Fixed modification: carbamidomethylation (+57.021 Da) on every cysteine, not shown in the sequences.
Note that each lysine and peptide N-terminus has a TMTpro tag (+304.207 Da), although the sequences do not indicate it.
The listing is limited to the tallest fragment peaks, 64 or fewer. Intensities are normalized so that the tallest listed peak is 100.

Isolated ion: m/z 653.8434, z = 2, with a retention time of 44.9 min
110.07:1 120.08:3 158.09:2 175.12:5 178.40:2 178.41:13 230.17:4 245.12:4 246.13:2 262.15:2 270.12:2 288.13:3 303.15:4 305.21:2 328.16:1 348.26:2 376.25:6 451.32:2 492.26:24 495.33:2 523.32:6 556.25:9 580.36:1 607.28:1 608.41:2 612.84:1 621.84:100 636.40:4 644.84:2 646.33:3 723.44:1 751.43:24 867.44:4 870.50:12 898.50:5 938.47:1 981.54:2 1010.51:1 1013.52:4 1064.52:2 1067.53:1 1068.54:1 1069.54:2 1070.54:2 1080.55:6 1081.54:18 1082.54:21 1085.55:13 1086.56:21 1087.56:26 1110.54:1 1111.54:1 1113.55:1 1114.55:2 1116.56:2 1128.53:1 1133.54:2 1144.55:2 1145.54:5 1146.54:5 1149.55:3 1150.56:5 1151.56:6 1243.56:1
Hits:
1. AFIDFM[Oxidation]SR (very high)
Share of listed intensity explained: 54%; Bond coverage: 7 of 7; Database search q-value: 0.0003; Observed mass: 1305.672 Da; Specificity: one end was not made by the enzyme; Residues the ladder does not order: none
Peak annotations:
imm F	120.08
y(1)-NH3	158.09
y(1)	175.12
y(2)-NH3	245.12
y(2)	262.15
y(4)-NH3(2+)	270.12
tag ion	305.21
a(1)	348.26
b(1)	376.25
y(4)-CH4SO	492.26
a(2)	495.33
b(2)	523.32
y(4)	556.25
y(5)-CH4SO	607.28
a(3)	608.41
precursor-CH4SO(2+)	621.84
b(3)	636.40
precursor-H2O(2+)	644.84
a(4)	723.44
b(4)	751.43
y(7)-CH4SO	867.44
a(5)	870.50
b(5)	898.50
b(6)-CH4SO	981.54
b(7)-H2O	1114.55

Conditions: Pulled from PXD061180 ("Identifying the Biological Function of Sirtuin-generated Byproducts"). The biological material was derived from Homo sapiens. Protein cleavage by trypsin. Tandem mass spectra were obtained on Orbitrap Fusion Lumos by means of HCD fragmentation.